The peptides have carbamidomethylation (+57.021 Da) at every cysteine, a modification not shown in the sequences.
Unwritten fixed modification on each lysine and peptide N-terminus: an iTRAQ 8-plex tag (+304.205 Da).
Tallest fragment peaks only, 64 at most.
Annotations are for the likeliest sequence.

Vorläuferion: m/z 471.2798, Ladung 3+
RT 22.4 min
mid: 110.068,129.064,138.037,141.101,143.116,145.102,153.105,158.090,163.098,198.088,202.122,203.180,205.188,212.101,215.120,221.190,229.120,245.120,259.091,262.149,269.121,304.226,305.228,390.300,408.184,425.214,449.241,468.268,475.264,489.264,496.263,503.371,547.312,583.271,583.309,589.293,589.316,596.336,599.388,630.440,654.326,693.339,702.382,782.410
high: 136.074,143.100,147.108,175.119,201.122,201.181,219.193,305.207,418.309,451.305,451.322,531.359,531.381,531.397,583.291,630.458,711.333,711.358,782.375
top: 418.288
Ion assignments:
136.074  imm. Y
158.090  y1-NH3
175.119  y1
245.120  y2-NH3
262.149  y2
390.300  a1
408.184  y3-NH3
425.214  y3
489.264  y10-NH3(2+)
531.381  b2
583.291  y5
630.458  b3
654.326  y6
693.339  y7-H2O
711.333  y7
782.375  y8
Proposed peptide: LIVAGASAYSR
Confidence in the match: secure, 99%
Alternatives: none close
Molecular formula: C56[13C]7H106N17[15N]O18 | Share of listed intensity explained: 27% | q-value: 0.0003 | Observed mass: 1410.818 Da | Residues the ladder does not order: L1-I2, S7-A8

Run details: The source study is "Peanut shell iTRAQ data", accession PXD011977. Biological source: Arachis hypogaea. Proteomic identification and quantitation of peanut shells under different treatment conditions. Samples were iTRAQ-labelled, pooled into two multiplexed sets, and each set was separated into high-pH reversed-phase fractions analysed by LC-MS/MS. Experimental condition: run type: fraction series; material: shell; extract: high-pH reversed-phase peptide fraction; itraq channels: mixed treatment conditions. Proteolytic enzyme: trypsin. Acquisition was done on TripleTOF 5600.